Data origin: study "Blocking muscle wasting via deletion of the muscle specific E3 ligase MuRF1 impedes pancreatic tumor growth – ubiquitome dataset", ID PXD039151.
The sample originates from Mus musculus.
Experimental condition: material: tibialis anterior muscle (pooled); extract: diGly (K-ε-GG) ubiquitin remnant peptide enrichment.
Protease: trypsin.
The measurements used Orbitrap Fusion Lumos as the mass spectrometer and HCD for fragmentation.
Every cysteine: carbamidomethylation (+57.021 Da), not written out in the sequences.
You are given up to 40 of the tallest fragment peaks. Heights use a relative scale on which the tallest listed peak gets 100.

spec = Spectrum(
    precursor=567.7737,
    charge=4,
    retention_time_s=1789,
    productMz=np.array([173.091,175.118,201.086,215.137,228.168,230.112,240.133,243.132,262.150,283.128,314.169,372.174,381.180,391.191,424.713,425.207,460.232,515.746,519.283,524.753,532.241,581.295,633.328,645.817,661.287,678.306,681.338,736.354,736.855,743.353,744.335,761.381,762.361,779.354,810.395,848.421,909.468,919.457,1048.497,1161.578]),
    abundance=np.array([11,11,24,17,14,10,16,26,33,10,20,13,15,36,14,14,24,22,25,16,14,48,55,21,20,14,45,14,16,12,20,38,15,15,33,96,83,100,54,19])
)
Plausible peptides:
1) QKYEETQAELEASQK[+114.0429]ESR | very strong, 99%
Modified residues: a diglycine remnant of ubiquitin on K15
Molecular formula: C93H150N28O38
Theoretical neutral mass: 2267.0666 Da
Precursor mass error: -0.4 ppm
Taxon: Mus musculus
Precursor neutral mass: 2267.066 Da
Peak labels: 919.46 y7, 848.42 y6, 633.33 y4, 1048.50 y8, 581.30 y9 2+, 681.34 y11 2+, 761.38 y5, 391.19 y3, 262.15 y2, 243.13 int(EL), 460.23 y7 2+, 201.09 int(AE), 515.75 y8-H2O 2+, 645.82 y10 2+, 314.17 int(AEL), 661.29 b5-NH3, 1161.58 y9, 215.14 int(EL-CO), 736.86 y12-NH3 2+, 240.13 b2-NH3, 524.75 y8 2+, 779.35 b6, 678.31 b5, 532.24 b4-NH3, 424.71 y6 2+, 736.35 y12-H2O 2+, 372.17 int(ELE), 173.09 int(AE-CO), 175.12 y1, 230.11 int(TQ)